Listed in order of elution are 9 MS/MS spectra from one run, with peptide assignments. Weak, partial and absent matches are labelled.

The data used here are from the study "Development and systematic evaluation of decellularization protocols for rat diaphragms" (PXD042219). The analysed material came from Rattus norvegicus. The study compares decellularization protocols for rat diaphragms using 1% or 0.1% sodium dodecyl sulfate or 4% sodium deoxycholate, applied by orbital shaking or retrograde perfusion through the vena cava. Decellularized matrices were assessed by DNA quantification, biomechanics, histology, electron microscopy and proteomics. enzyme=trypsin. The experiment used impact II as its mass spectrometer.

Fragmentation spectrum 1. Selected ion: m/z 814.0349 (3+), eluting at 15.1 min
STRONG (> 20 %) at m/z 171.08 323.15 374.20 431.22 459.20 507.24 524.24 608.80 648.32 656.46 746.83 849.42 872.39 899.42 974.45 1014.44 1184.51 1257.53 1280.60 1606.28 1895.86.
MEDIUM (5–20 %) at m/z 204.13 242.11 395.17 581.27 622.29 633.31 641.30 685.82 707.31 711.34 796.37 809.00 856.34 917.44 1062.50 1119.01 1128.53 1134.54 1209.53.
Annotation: -
Peptide: no confident match

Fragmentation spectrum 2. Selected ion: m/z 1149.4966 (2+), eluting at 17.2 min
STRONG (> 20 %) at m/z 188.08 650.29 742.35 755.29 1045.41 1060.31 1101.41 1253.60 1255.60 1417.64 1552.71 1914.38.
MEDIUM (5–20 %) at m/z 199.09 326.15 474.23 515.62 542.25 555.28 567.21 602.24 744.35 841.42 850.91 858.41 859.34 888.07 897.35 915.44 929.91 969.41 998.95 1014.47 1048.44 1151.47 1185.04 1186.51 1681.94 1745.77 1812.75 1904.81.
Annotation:
  474.23 y4
  742.35 y7
  841.42 y8
  1253.60 y13
  1552.71 y16
  998.95 y21^2
  602.24 b6
  859.34 b9
  1045.41 b11
  969.41 b21^2
Peptide: GEDGKDGSP[Oxidation]GEP[Oxidation]GANGVPGNP[Oxidation]GER (35%); else something unlisted (65%)

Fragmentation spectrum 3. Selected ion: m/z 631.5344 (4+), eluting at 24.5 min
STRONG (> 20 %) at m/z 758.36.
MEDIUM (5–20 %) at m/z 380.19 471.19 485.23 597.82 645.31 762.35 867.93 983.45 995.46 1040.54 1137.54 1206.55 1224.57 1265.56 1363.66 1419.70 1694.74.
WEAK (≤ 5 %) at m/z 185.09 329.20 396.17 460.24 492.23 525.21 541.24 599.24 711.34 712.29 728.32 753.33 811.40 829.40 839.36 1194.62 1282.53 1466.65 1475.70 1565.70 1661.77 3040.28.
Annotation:
  329.20 y3
  460.24 y4
  645.31 y6
  758.36 y7
  829.40 y8
  983.45 b11
  492.23 b11^2
  1137.54 b13
  1224.57 b14
  762.35 b17^2
  1694.74 b19
  1206.55 b14-18
  753.33 b17-18^2
  839.36 b19-17^2
  471.19 internal-P[Oxidation]GENG
Peptide: GDTGPAGP[Oxidation]KGEPGSP[Oxidation]GENGAP[Oxidation]GQMGPR (15%); else GDTGP[Oxidation]AGPKGEPGSP[Oxidation]GENGAP[Oxidation]GQMGPR (15%); else something unlisted (70%)
Same sequence; the site is what is uncertain.

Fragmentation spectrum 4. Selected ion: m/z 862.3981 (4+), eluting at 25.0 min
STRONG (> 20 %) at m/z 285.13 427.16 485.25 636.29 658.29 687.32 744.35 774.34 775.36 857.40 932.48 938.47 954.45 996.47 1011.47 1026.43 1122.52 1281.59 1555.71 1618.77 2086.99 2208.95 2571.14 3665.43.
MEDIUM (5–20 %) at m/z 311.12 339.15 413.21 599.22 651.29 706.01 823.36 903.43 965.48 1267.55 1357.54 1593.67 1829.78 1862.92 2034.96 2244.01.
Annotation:
  687.32 y7
  744.35 y8
  857.40 y9
  954.45 y10
  1011.47 y11
  2208.95 b25
  1122.52 y12-17
  965.48 y21-18^2
  427.16 b5-18
  413.21 internal-P[Oxidation]GNK
Peptide: GNSGEP[Oxidation]GAP[Oxidation]GNKGDTGAKGEP[Oxidation]GPAGVQGPP[Oxidation]GPAGEEGK (25%); else something unlisted (75%)

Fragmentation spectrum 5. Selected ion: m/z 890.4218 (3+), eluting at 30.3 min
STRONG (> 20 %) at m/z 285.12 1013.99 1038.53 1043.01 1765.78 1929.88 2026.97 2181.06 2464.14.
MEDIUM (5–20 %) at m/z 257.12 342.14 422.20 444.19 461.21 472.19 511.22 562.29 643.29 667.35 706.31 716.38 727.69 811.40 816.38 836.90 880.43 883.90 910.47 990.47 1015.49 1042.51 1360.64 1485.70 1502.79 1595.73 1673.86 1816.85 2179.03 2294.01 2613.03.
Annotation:
  667.35 y7
  811.40 y9
  910.47 y10
  1038.53 y12
  836.90 y19^2
  880.43 y20^2
  1816.85 y21
  2026.97 y23
  1013.99 y23^2
  1042.51 y24^2
  2181.06 y25
  643.29 b7
  1485.70 y17-17
  472.19 b5-17
  257.12 internal-QGA
  422.20 internal-PGPP[Oxidation]G
Peptide: GFP[Oxidation]GNPGPP[Oxidation]GSP[Oxidation]GAAGHQGAVGSP[Oxidation]GPAGPR (20%); else GFPGNP[Oxidation]GPP[Oxidation]GSP[Oxidation]GAAGHQGAVGSP[Oxidation]GPAGPR (15%); else something unlisted (65%)
Same sequence; the site is what is uncertain.

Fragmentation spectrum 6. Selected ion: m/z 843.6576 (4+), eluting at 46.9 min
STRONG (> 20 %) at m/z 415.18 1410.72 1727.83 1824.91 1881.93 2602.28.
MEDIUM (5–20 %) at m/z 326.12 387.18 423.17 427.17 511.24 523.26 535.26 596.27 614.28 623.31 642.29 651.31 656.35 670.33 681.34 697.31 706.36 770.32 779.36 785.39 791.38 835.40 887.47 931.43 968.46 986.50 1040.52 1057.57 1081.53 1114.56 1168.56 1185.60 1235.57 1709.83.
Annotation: -
Peptide: no confident match

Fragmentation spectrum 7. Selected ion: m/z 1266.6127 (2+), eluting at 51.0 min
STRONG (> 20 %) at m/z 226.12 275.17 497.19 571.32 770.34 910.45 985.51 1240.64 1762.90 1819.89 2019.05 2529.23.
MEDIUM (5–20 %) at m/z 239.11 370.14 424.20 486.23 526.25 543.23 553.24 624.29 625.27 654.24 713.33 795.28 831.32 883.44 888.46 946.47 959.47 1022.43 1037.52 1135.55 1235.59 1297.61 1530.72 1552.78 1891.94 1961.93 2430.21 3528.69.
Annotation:
  275.17 y3
  571.32 y7
  888.46 y10
  985.51 y11
  1240.64 y14
  1552.78 y18
  1762.90 y20
  1819.89 y21
  910.45 y21^2
  713.33 b9
  770.34 b10
  1235.59 b15
  1961.93 b23
  497.19 b6-17
  553.24 b7-18
  226.12 internal-AGP
Peptide: GNDGAVGAAGPP[Oxidation]GPTGPTGPP[Oxidation]GFPGAAGAK (35%); else something unlisted (65%)

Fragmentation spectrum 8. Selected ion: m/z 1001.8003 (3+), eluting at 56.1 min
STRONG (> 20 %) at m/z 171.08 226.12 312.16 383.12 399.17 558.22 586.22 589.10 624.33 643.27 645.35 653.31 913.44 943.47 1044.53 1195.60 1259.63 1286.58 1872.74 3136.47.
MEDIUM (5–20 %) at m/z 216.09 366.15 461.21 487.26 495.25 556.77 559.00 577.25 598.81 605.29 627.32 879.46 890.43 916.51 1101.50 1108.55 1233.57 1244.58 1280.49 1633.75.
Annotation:
  487.26 y5
  943.47 y10
  495.25 b6
  890.43 b11
  627.32 y7-18
  605.29 b8-18
Peptide: GPP[Oxidation]GAVGAP[Oxidation]GPQGFQGPAGEP[Oxidation]GEP[Oxidation]GQTGPAGSR (25%); else GP[Oxidation]PGAVGAP[Oxidation]GPQGFQGPAGEP[Oxidation]GEP[Oxidation]GQTGPAGSR (5%); else something unlisted (70%)
Same sequence; the site is what is uncertain.

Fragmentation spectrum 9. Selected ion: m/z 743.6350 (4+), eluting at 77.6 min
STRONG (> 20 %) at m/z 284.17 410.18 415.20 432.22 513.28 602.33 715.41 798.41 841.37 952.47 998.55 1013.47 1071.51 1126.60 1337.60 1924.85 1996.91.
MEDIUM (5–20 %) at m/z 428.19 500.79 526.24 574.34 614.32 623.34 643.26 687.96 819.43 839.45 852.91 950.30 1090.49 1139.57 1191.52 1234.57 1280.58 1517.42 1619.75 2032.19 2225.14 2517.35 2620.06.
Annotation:
  432.22 y4
  602.33 y6
  715.41 y7
  998.55 y10
  1126.60 y12
  428.19 b5
  841.37 b10
  1280.58 b15
  1337.60 b16
  1619.75 b19
  415.20 y4-17
  1090.49 b13-18
  1191.52 b14-18
Peptide: GPSGEPGTTGPP[Oxidation]GTAGPQGLLGAP[Oxidation]GILGLP[Oxidation]GSR (35%); else something unlisted (65%)